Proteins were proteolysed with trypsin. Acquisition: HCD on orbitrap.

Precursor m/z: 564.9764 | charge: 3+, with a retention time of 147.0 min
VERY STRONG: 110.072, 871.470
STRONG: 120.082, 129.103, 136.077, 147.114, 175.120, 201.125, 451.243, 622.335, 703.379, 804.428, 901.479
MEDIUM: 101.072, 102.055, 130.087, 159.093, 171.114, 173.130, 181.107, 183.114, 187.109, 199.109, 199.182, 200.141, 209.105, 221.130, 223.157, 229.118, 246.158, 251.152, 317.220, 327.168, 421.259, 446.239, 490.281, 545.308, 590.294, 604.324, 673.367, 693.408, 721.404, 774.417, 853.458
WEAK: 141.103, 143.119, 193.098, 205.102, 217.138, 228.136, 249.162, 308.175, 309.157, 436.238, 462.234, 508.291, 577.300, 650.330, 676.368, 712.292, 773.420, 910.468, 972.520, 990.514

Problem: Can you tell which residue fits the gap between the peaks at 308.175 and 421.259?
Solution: The spacing of 113.084 matches leucine or isoleucine (L/I), whose residue mass is 113.084.

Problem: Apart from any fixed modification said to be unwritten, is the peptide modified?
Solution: No, none to report.

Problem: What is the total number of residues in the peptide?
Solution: The peptide is 16 residues long.

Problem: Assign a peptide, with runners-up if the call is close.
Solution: HIGLSNVTPTQVAEAR, 99%

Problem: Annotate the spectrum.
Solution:
175.120,y1
246.158,y2
446.239,y4
545.308,y5
673.367,y6
774.417,y7
871.470,y8
436.238,y8^2
972.520,y9
251.152,b2
308.175,b3
421.259,b4
508.291,b5
622.335,b6
721.404,b7
853.458,y8-18
490.281,b5-18
604.324,b6-18
223.157,a2
693.408,a7
143.119,IG-28 internal
171.114,IG internal
173.130,LS-28 internal
183.114,LS-18 internal
199.109,TP internal
200.141,QV-28 internal
201.125,LS internal
228.136,QV internal
309.157,PTQ-18 internal
327.168,PTQ internal
101.072,immonium Q
102.055,immonium E
110.072,immonium H

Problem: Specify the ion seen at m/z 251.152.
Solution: The peak at m/z 251.152 is b2: the first 2 residues (HI), charge 1+.

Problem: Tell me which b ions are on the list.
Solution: b2, b3, b4, b5, b6 and b7.